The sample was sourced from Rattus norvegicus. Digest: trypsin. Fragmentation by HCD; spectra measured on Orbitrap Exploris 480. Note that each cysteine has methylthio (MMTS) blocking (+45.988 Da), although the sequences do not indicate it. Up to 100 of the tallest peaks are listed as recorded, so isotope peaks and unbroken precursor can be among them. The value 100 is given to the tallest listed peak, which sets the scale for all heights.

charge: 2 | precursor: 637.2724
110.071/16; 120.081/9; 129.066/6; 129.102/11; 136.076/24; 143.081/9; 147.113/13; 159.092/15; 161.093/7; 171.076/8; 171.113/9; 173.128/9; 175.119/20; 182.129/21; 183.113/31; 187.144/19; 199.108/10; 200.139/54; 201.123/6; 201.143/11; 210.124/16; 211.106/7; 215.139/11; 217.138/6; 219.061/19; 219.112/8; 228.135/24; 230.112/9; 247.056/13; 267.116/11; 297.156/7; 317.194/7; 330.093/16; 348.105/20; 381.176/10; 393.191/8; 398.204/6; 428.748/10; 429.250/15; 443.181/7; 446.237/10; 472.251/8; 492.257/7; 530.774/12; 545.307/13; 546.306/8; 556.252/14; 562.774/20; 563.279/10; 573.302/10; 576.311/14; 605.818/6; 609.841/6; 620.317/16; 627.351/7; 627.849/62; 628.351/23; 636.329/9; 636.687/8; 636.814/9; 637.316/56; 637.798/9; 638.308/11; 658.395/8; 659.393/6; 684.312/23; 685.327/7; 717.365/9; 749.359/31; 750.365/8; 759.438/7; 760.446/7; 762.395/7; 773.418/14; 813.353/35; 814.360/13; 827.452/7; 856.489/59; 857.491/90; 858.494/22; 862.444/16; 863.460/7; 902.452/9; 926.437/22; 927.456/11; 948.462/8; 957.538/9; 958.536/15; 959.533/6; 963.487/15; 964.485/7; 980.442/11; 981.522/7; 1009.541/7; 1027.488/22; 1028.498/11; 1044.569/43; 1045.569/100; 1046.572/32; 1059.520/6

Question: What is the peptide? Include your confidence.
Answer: CPTLEQYAM(ox)R
Match confidence: very strong, 99%
Could also be: n/a

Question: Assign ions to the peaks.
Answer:
y6: 813.353
y6-CH4SO: 749.359
imm Y: 136.076
y5: 684.312
y7: 926.437
y8: 1027.488
y1: 175.119
b3: 348.105
y9(2+): 562.774
a2: 219.061
b3-H2O: 330.093
y5-CH4SO: 620.317
y7-CH4SO: 862.444
y8-CH4SO: 963.487
y4: 556.252
y6 M+1: 814.360
b2: 247.056
y9-CH4SO(2+): 530.774
y8 M+1: 1028.498
y9(2+) M+1: 563.279
y6-CH4SO M+1: 750.365
y3: 393.191
y4-CH4SO: 492.257
b4-H2O: 443.181
y8-CH4SO M+1: 964.485

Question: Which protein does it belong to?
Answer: T-complex protein 1 subunit epsilon (Cct5, Q68FQ0), residues 440 to 449.

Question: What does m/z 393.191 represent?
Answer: What appears at m/z 393.191 is y3, namely the last 3 residues (AMR), charge 1+.